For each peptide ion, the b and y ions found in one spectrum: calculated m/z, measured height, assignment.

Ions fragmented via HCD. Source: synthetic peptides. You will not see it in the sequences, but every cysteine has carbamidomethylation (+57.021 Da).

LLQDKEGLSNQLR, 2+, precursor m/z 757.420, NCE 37
moz=175.119 i=240 id=y1
moz=227.175 i=170 id=b2
moz=288.203 i=50 id=y2
moz=355.234 i=50 id=b3
moz=416.262 i=40 id=y3
moz=470.261 i=50 id=b4
moz=522.793 i=100 id=y9^2
moz=530.305 i=80 id=y4
moz=580.307 i=30 id=y10^2
moz=617.337 i=300 id=y5
moz=644.336 i=70 id=y11^2
moz=700.878 i=50 id=y12^2
moz=727.398 i=40 id=b6
moz=730.421 i=120 id=y6
moz=784.420 i=30 id=b7
moz=787.442 i=999 id=y7
moz=916.485 i=799 id=y8
moz=1044.580 i=400 id=y9
moz=1159.607 i=470 id=y10
moz=1287.665 i=240 id=y11

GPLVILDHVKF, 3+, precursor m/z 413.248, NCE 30
moz=155.081 i=999 id=b2
moz=166.086 i=210 id=y1
moz=265.658 i=100 id=y4^2
moz=268.166 i=220 id=b3
moz=294.181 i=200 id=y2
moz=323.171 i=40 id=y5^2
moz=367.234 i=60 id=b4
moz=379.713 i=130 id=y6^2
moz=393.250 i=110 id=y3
moz=436.255 i=350 id=y7^2
moz=480.318 i=10 id=b5
moz=485.790 i=190 id=y8^2
moz=530.309 i=210 id=y4
moz=542.332 i=80 id=y9^2
moz=645.336 i=320 id=y5
moz=758.420 i=649 id=y6
moz=871.504 i=569 id=y7
moz=970.572 i=90 id=y8

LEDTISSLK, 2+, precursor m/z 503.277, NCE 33
moz=147.113 i=230 id=y1
moz=243.134 i=430 id=b2
moz=260.197 i=140 id=y2
moz=347.229 i=220 id=y3
moz=358.161 i=90 id=b3
moz=434.261 i=509 id=y4
moz=459.209 i=60 id=b4
moz=547.345 i=170 id=y5
moz=648.393 i=270 id=y6
moz=763.420 i=999 id=y7
moz=892.462 i=500 id=y8

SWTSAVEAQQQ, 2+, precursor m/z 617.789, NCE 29
moz=147.076 i=999 id=y1
moz=274.119 i=529 id=b2
moz=275.135 i=460 id=y2
moz=375.166 i=120 id=b3
moz=403.194 i=100 id=y3
moz=474.231 i=150 id=y4
moz=533.235 i=150 id=b5
moz=603.273 i=120 id=y5
moz=632.304 i=110 id=b6
moz=702.342 i=100 id=y6
moz=761.346 i=100 id=b7
moz=773.379 i=30 id=y7
moz=832.384 i=50 id=b8
moz=961.458 i=50 id=y9

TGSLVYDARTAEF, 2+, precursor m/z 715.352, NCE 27
moz=159.076 i=80 id=b2
moz=166.086 i=70 id=y1
moz=246.108 i=270 id=b3
moz=295.129 i=30 id=y2
moz=359.193 i=270 id=b4
moz=458.261 i=180 id=b5
moz=536.259 i=10 id=y9^2
moz=621.324 i=10 id=b6
moz=623.315 i=50 id=y5
moz=632.812 i=30 id=b12^2
moz=694.352 i=290 id=y6
moz=736.351 i=10 id=b7
moz=809.379 i=270 id=y7
moz=963.489 i=30 id=b9
moz=972.442 i=999 id=y8
moz=1064.537 i=20 id=b10
moz=1071.510 i=410 id=y9
moz=1135.574 i=70 id=b11
moz=1184.595 i=70 id=y10
moz=1264.617 i=30 id=b12
moz=1271.627 i=20 id=y11

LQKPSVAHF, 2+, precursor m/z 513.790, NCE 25
moz=166.086 i=30 id=y1
moz=242.150 i=649 id=b2
moz=303.145 i=130 id=y2
moz=370.245 i=60 id=b3
moz=374.182 i=50 id=y3
moz=393.219 i=240 id=y7^2
moz=431.251 i=210 id=b8^2
moz=457.248 i=90 id=y8^2
moz=473.251 i=20 id=y4
moz=560.283 i=30 id=y5
moz=653.398 i=20 id=b6
moz=657.336 i=999 id=y6
moz=724.435 i=90 id=b7
moz=785.430 i=569 id=y7
moz=913.489 i=20 id=y8

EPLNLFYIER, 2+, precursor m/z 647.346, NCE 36
moz=175.119 i=410 id=y1
moz=227.103 i=60 id=b2
moz=304.162 i=180 id=y2
moz=417.246 i=240 id=y3
moz=454.230 i=30 id=b4
moz=580.309 i=709 id=y4
moz=582.824 i=10 id=y9^2
moz=727.377 i=999 id=y5
moz=840.461 i=460 id=y6
moz=954.504 i=490 id=y7
moz=1067.588 i=220 id=y8
moz=1164.641 i=10 id=y9

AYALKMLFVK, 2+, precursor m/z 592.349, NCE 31
moz=147.113 i=579 id=y1
moz=235.108 i=989 id=b2
moz=246.181 i=280 id=y2
moz=306.145 i=919 id=b3
moz=383.238 i=90 id=y6^2
moz=393.250 i=230 id=y3
moz=419.229 i=110 id=b4
moz=439.780 i=150 id=y7^2
moz=475.299 i=649 id=y8^2
moz=506.334 i=170 id=y4
moz=547.324 i=50 id=b5
moz=556.830 i=450 id=y9^2
moz=637.374 i=609 id=y5
moz=678.364 i=140 id=b6
moz=765.469 i=789 id=y6
moz=791.448 i=250 id=b7
moz=878.553 i=579 id=y7
moz=938.517 i=350 id=b8
moz=949.590 i=999 id=y8
moz=1037.585 i=140 id=b9
moz=1112.654 i=40 id=y9

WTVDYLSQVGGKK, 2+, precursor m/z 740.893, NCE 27
moz=147.113 i=100 id=y1
moz=288.134 i=529 id=b2
moz=332.229 i=40 id=y3
moz=389.251 i=250 id=y4
moz=488.319 i=140 id=y5
moz=490.282 i=30 id=y9^2
moz=502.230 i=210 id=b4
moz=547.796 i=30 id=y10^2
moz=597.330 i=699 id=y11^2
moz=616.378 i=110 id=y6
moz=647.854 i=440 id=y12^2
moz=665.293 i=40 id=b5
moz=703.410 i=679 id=y7
moz=778.377 i=40 id=b6
moz=816.494 i=559 id=y8
moz=979.557 i=500 id=y9
moz=1092.536 i=30 id=b9
moz=1094.584 i=999 id=y10
moz=1193.652 i=779 id=y11
moz=1294.700 i=190 id=y12
moz=1334.674 i=30 id=b12

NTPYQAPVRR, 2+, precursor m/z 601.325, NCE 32
moz=175.119 i=310 id=y1
moz=216.098 i=130 id=b2
moz=445.254 i=40 id=y7^2
moz=493.780 i=999 id=y8^2
moz=527.341 i=70 id=y4
moz=544.304 i=120 id=y9^2
moz=598.378 i=130 id=y5
moz=726.437 i=90 id=y6
moz=889.500 i=70 id=y7
moz=986.553 i=240 id=y8
moz=1027.532 i=130 id=b9

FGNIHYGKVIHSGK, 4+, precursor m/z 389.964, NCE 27
moz=147.113 i=110 id=y1
moz=204.134 i=50 id=y2
moz=205.097 i=60 id=b2
moz=214.616 i=80 id=y4^2
moz=271.158 i=70 id=y5^2
moz=285.145 i=30 id=b5^2
moz=291.166 i=220 id=y3
moz=319.140 i=60 id=b3
moz=320.692 i=80 id=y6^2
moz=330.191 i=20 id=y9^3
moz=375.877 i=100 id=y10^3
moz=384.740 i=30 id=y7^2
moz=413.251 i=110 id=y8^2
moz=413.572 i=90 id=y11^3
moz=422.896 i=20 id=b11^3
moz=428.225 i=300 id=y4
moz=432.224 i=10 id=b4
moz=451.586 i=130 id=y12^3
moz=470.593 i=999 id=y13^3
moz=494.782 i=260 id=y9^2
moz=508.769 i=30 id=b9^2
moz=541.309 i=220 id=y5
moz=563.312 i=460 id=y10^2
moz=569.283 i=30 id=b5
moz=619.854 i=120 id=y11^2
moz=640.378 i=120 id=y6
moz=825.494 i=60 id=y8
moz=988.557 i=50 id=y9

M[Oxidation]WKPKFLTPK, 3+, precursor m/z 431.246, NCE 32
moz=147.113 i=360 id=y1
moz=244.166 i=999 id=y2
moz=303.186 i=40 id=y5^2
moz=334.122 i=110 id=b2
moz=345.213 i=320 id=y3
moz=415.760 i=250 id=y7^2
moz=417.720 i=30 id=b6^2
moz=458.297 i=170 id=y4
moz=462.217 i=30 id=b3
moz=474.262 i=160 id=b7^2
moz=479.808 i=220 id=y8^2
moz=524.786 i=30 id=b8^2
moz=572.847 i=50 id=y9^2
moz=605.366 i=310 id=y5
moz=733.461 i=80 id=y6
moz=830.513 i=330 id=y7

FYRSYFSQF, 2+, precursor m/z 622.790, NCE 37
moz=166.086 i=969 id=y1
moz=294.145 i=50 id=y2
moz=311.139 i=150 id=b2
moz=381.177 i=20 id=y3
moz=467.240 i=390 id=b3
moz=476.222 i=60 id=b7^2
moz=554.272 i=390 id=b4
moz=717.336 i=999 id=b5
moz=864.404 i=779 id=b6
moz=934.442 i=330 id=y7
moz=951.436 i=380 id=b7
moz=1079.495 i=180 id=b8
moz=1097.505 i=40 id=y8

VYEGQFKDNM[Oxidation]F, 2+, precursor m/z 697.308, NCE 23
moz=166.086 i=90 id=y1
moz=263.139 i=999 id=b2
moz=313.122 i=160 id=y2
moz=392.182 i=330 id=b3
moz=427.165 i=60 id=y3
moz=449.203 i=80 id=b4
moz=501.721 i=10 id=y8^2
moz=541.251 i=120 id=b9^2
moz=542.192 i=40 id=y4
moz=566.242 i=230 id=y9^2
moz=577.262 i=170 id=b5
moz=614.769 i=589 id=b10^2
moz=647.774 i=410 id=y10^2
moz=670.286 i=280 id=y5
moz=724.330 i=130 id=b6
moz=817.355 i=480 id=y6
moz=852.425 i=40 id=b7
moz=945.413 i=130 id=y7
moz=967.452 i=90 id=b8
moz=1002.435 i=839 id=y8
moz=1081.495 i=160 id=b9
moz=1131.478 i=999 id=y9
moz=1228.530 i=50 id=b10
moz=1294.541 i=80 id=y10